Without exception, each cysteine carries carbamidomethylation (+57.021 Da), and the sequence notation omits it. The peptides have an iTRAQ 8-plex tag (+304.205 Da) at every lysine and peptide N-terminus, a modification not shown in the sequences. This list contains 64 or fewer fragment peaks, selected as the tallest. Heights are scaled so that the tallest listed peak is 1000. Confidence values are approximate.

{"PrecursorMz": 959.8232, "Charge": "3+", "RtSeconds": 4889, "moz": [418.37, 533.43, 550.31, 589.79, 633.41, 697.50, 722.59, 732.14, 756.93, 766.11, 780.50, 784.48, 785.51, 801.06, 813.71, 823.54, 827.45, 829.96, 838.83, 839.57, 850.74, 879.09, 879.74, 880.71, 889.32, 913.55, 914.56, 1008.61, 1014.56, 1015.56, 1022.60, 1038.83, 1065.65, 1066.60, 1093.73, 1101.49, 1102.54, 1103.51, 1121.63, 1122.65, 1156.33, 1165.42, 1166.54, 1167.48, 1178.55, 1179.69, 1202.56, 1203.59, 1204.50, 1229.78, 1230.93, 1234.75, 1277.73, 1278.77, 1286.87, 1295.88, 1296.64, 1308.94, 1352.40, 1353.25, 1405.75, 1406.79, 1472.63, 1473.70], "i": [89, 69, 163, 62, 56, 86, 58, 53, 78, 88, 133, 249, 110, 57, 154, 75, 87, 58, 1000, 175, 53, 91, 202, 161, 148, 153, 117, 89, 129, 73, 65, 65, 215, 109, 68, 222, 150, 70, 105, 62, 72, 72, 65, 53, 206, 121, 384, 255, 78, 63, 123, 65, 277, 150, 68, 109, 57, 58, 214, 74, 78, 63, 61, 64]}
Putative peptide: SQLFVEGLVQGNVTSTESM(+15.99)DFLR
Reliability: 0.99
Chemical formula: C118[13C]7H201N32[15N]O42S | Bond coverage: 18 of 22 | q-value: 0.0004 | Protein: Nardilysin (Nrdc, P47245) | Observed mass: 2876.448 Da
Fragment assignments:
y3-17 418.37
y4 550.31
b3 633.41
y5 697.50
b11^2+ 732.14
b4 780.50
y6 784.48
y6 isotope 785.51
y14^2+ 801.06
b13^2+ 838.83
y15^2+ 850.74
b5 879.74
b14^2+ 889.32
y7 913.55
b6 1008.61
y8 1014.56
y8 isotope 1015.56
b17-18^2+ 1038.83
b7 1065.65
b7 isotope 1066.60
y9 1101.49
y9 isotope 1102.54
b8 1178.55
y10 1202.56
y10 isotope 1203.59
y22-18^2+ 1234.75
b9 1277.73
b9 isotope 1278.77
b21-18^2+ 1286.87
b21^2+ 1295.88
b22^2+ 1352.40
b10 1405.75
b10 isotope 1406.79
y13 1472.63
y13 isotope 1473.70

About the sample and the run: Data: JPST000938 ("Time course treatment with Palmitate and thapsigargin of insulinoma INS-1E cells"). Sample: Rattus rattus. Experimental condition: material: INS-1E insulinoma cells; strain: INS-1E. Protease: trypsin. The instrument in this experiment was LTQ Orbitrap Velos; ions were fragmented by CID. Fragment tolerance: 0.5 m/z.